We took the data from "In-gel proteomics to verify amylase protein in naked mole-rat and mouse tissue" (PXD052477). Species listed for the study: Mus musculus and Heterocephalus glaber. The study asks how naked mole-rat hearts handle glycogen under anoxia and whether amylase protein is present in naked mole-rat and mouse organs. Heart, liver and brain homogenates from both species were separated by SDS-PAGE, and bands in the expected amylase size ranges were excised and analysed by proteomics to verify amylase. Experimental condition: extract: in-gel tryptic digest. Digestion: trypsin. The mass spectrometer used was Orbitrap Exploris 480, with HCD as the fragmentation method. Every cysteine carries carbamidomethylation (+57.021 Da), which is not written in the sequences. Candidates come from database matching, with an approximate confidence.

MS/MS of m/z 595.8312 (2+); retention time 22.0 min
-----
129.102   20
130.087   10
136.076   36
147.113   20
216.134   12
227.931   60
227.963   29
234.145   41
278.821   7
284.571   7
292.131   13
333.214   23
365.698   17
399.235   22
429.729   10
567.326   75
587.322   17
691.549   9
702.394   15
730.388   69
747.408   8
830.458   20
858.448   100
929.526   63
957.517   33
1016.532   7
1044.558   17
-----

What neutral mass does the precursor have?
Computed: 1189.648 Da. Method: (m/z − 1.00728) × 2.

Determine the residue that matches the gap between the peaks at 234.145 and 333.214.
Taking the difference yields 99.069, in agreement with valine (V), residue mass 99.068.

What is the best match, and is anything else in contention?
RLEPAYQVSK
Posterior probability: 0.99

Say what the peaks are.
ion	m/z
y1	147.11
y2	234.15
y3	333.21
b3	399.24
b5	567.33
b6	730.39
b6 2+	365.70
b7	858.45
b7 2+	429.73
b8	957.52
b9	1044.56
y1-H2O	129.10
y1-NH3	130.09
y2-H2O	216.13
a6	702.39
a7	830.46
a8	929.53
precursor-NH3 2+	587.32
internal YQ	292.13
immonium Y	136.08

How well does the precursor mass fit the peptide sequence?
Against the calculated m/z of 595.8300, the error is +2.0 ppm.

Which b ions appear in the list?
b3, b5, b6, b7, b8 and b9.